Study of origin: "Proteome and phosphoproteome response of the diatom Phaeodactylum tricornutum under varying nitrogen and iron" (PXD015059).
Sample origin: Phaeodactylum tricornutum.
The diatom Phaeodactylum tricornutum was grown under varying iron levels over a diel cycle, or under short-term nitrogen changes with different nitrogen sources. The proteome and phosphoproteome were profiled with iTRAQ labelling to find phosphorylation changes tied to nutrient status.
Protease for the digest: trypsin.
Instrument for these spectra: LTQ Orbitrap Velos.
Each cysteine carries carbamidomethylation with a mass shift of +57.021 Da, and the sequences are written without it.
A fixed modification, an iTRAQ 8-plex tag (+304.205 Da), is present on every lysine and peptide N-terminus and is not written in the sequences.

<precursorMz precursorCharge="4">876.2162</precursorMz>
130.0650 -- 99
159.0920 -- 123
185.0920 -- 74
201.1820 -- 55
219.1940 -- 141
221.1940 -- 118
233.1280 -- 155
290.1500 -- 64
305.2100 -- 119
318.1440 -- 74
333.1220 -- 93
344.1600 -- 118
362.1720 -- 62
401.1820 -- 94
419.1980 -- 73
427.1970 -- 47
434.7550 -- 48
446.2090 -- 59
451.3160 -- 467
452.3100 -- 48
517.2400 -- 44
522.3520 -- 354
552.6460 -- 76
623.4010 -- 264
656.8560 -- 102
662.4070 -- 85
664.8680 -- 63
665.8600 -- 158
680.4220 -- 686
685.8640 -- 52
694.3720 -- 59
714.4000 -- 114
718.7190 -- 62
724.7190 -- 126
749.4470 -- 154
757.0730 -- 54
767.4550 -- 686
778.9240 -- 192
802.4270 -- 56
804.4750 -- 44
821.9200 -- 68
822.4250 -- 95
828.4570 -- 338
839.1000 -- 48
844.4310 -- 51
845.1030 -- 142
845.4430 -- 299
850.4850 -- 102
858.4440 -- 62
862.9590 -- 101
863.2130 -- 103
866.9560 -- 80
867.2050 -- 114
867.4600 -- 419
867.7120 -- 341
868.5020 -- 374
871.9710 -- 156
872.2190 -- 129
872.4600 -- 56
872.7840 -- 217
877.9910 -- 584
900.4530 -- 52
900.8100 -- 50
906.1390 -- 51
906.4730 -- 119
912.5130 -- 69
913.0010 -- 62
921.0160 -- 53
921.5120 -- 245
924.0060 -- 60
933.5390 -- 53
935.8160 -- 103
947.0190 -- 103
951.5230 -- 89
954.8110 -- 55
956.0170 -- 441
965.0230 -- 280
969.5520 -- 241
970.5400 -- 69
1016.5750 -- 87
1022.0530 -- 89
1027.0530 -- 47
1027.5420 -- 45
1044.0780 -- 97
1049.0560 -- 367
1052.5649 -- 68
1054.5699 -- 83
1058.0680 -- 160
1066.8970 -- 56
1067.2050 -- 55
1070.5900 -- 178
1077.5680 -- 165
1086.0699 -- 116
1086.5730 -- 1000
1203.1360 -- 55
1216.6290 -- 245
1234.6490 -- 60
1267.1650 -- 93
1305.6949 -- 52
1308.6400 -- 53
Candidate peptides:
  SLM[Oxidation]DKEVEVVSSWGPYTTTSGTAK (confidence 99%)
PTMs: oxidation on M3
Theoretical neutral mass: 3500.8477 Da
Intensity explained: 61%
Backbone bonds with an ion: 17 of 23
Organism: Phaeodactylum tricornutum
Precursor neutral mass: 3500.836 Da
Matched peaks: 159.0920: immonium W, 305.2100: tag ion, 318.1440: int. GPY, 344.1600: int. PYT-H2O, 362.1720: int. PYT, 434.7550: y6^2, 451.3160: y1, 522.3520: y2, 623.4010: y3, 656.8560: y10-H2O^2, 662.4070: y4-H2O, 664.8680: b6^2, 665.8600: y10^2, 680.4220: y4, 685.8640: y11-NH3^2, 694.3720: y11^2, 714.4000: b7^2, 749.4470: y5-H2O, 767.4550: y5, 778.9240: b8^2, 821.9200: y13-H2O^2, 822.4250: y13-H2O^2 13C, 828.4570: b9^2, 850.4850: y6-H2O, 868.5020: y6, 877.9910: b10^2, 913.0010: b11-NH3^2, 921.5120: b11^2, 956.0170: b12-H2O^2, 965.0230: b12^2, 969.5520: y7, 1049.0560: b13-H2O^2, 1058.0680: b13^2, 1070.5900: y8, 1077.5680: b14-H2O^2, 1086.5730: b14^2, 1216.6290: b16^2, 1267.1650: b17^2